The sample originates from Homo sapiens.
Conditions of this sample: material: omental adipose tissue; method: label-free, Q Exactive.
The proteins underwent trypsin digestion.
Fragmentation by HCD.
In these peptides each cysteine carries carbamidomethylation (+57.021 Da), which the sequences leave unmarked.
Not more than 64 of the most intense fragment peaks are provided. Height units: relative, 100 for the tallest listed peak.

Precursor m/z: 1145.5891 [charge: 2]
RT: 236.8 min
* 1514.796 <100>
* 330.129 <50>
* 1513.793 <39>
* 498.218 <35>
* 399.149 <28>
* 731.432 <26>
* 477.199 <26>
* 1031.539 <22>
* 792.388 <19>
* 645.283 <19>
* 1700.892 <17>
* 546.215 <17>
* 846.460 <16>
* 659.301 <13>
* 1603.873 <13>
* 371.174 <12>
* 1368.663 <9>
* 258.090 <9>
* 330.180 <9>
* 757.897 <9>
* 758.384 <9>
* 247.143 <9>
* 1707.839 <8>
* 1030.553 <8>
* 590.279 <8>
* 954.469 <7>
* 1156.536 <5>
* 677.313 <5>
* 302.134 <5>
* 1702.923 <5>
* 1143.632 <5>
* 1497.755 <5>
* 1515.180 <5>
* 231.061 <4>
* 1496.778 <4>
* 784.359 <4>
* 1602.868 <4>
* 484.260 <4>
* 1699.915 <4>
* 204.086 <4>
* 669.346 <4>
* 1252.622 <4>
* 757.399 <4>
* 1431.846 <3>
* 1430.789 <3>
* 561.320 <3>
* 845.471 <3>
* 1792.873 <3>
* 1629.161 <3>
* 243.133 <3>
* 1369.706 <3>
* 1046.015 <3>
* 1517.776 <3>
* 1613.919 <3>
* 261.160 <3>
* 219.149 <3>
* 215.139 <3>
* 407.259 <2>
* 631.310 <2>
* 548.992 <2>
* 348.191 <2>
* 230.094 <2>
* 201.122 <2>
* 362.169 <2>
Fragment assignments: 561.320 is y5 | 731.432 is y7 | 846.460 is y8 | 1031.539 is y10 | 1514.796 is y14 | 757.897 is y14++ | 1700.892 is y16 | 1030.553 is y19++ | 231.061 is b2 | 330.129 is b3 | 477.199 is b4 | 590.279 is b5 | 677.313 is b6 | 1496.778 is y14-H2O | 1497.755 is y14-NH3 | 659.301 is b6-H2O | 758.384 is b7-H2O | 302.134 is a3 | 201.122 is int. LS | 219.149 is int. VF-CO | 230.094 is int. PC-CO | 247.143 is int. VF | 258.090 is int. PC | 261.160 is int. FL | 330.180 is int. FLS-H2O | 348.191 is int. FLS | 362.169 is int. DVF | 371.174 is int. PCI | 484.260 is int. PCIL
Best match: DDVFLSVPCILGQN(deam)GISDLVK
Reliability: good
Modified residues: deamidation on N14
Molecular formula: C101H164N24O34S
Calculated mass: 2289.1563 Da
Precursor mass error: +3.2 ppm
Bond coverage: 10 of 20
Protein match: L-lactate dehydrogenase A chain (LDHA, P00338)
Measured neutral mass: 2289.164 Da
Order taken from the database: P8-L11, G12-Q13, G15-I16, S17-K21